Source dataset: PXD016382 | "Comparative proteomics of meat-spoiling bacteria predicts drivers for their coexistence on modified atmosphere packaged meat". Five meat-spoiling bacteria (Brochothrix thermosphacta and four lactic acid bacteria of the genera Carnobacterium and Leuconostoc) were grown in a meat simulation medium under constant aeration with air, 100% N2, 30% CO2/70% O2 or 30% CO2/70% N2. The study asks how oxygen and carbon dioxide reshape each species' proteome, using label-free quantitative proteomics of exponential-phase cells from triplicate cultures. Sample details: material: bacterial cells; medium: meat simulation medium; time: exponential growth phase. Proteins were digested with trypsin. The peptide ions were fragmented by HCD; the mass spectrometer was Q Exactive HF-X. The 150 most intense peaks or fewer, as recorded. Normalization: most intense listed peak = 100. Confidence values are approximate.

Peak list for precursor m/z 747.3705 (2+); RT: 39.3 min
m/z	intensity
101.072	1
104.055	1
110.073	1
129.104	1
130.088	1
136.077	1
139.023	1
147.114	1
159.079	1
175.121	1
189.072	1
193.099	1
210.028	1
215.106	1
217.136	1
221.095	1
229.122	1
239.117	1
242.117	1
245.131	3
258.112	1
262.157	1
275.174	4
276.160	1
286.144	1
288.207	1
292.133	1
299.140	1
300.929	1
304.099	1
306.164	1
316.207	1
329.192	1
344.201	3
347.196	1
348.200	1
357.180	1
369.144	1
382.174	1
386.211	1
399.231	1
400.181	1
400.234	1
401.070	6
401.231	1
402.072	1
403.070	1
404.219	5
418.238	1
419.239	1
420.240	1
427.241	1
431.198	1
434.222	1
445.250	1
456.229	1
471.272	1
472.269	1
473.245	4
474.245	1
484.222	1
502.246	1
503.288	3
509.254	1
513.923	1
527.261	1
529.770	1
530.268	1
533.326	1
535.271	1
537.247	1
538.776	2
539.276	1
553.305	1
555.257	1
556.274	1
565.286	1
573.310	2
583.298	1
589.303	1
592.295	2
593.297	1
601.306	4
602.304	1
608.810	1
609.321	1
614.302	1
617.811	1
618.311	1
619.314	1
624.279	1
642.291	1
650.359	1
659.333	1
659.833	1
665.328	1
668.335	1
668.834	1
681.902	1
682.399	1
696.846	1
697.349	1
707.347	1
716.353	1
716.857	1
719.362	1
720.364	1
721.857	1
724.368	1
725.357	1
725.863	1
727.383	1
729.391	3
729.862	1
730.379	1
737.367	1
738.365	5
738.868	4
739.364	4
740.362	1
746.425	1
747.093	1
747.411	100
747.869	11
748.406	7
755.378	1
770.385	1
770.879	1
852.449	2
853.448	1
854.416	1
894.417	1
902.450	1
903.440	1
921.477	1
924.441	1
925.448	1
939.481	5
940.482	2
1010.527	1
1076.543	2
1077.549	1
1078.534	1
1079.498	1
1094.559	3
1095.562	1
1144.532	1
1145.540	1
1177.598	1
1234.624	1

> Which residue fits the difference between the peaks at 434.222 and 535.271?
The difference is 101.049, which corresponds to threonine (T), residue mass 101.048.

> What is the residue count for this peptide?
Number of residues: 14.

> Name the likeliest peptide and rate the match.
TGTGTHSLFGTQMR
Confidence: secure
Also possible: none

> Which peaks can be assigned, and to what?
| m/z | ion |
|---|---|
| 101.072 | imm Q |
| 104.055 | imm M |
| 110.073 | imm H |
| 159.079 | b2 |
| 175.121 | y1 |
| 242.117 | b3-H2O |
| 299.140 | b4-H2O |
| 306.164 | y2 |
| 434.222 | y3 |
| 527.261 | a6 |
| 529.770 | y9-H2O^2+ |
| 530.268 | y9-NH3^2+ |
| 535.271 | y4 |
| 537.247 | b6-H2O |
| 538.776 | y9^2+ |
| 539.276 | y9^2+ M+1 |
| 555.257 | b6 |
| 589.303 | y10^2+ |
| 592.295 | y5 |
| 593.297 | y5 M+1 |
| 608.810 | y11-H2O^2+ |
| 617.811 | y11^2+ |
| 618.311 | y11^2+ M+1 |
| 624.279 | b7-H2O |
| 642.291 | b7 |
| 659.333 | y12-H2O^2+ |
| 659.833 | y12-H2O^2+ M+1 |
| 668.335 | y12^2+ |
| 668.834 | y12^2+ M+1 |
| 696.846 | y13^2+ |
| 697.349 | y13^2+ M+1 |
| 727.383 | a8 |
| 737.367 | b8-H2O |
| 738.365 | prec-H2O^2+ |
| 738.868 | prec-H2O^2+ M+1 |
| 739.364 | prec-H2O^2+ M+2 |
| 755.378 | b8 |
| 852.449 | y7 |
| 853.448 | y7 M+1 |
| 902.450 | b9 |
| 921.477 | y8-H2O |
| 939.481 | y8 |
| 940.482 | y8 M+1 |
| 1076.543 | y9 |
| 1077.549 | y9 M+1 |
| 1177.598 | y10 |
| 1234.624 | y11 |